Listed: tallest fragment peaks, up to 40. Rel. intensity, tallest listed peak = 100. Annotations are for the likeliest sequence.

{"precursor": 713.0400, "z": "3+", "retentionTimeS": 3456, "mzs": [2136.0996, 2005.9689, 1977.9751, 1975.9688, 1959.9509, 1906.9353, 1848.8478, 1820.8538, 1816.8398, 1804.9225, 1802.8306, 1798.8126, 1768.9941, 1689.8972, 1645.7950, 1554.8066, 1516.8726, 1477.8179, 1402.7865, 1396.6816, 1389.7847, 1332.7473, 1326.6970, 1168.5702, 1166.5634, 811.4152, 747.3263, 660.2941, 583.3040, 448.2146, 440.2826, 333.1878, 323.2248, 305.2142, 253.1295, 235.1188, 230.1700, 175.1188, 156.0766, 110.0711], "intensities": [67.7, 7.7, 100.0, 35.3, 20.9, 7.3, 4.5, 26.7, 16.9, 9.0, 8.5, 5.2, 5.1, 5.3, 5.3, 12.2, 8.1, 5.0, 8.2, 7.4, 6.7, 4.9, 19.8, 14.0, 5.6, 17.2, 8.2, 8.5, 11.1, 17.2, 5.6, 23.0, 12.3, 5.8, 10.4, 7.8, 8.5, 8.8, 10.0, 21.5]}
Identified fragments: 333.1878 y3; 1326.6970 y9; 448.2146 y4; 811.4152 b4; 1554.8066 y11; 583.3040 b2; 1804.9225 b10; 175.1188 y1; 660.2941 y6; 747.3263 y7; 305.2142 tag ion; 440.2826 a1; 1689.8972 b9; 1477.8179 b7
Candidate peptides: {"(tmtpro)-YDLDFK(tmtpro)SPDDASR": "very high"}
Mods: a TMTpro tag on the N-terminus and a TMTpro tag on K6; Formula: C82[13C]14H147N19[15N]4O31; Monoisotopic mass: 2136.0984 Da; Precursor mass error: -0.1 ppm; Share of listed intensity explained: 26%; Bonds covered: 7 of 12; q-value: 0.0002; Neutral mass: 2136.098 Da; Order not shown by the fragments: Y1-D2, L3-D4, F5-K6, P8-D9, A11-S12

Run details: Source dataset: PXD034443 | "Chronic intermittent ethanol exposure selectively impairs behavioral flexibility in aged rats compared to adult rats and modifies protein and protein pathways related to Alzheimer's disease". The sample was prepared from Rattus norvegicus. Protease: trypsin. MS used: Q Exactive HF.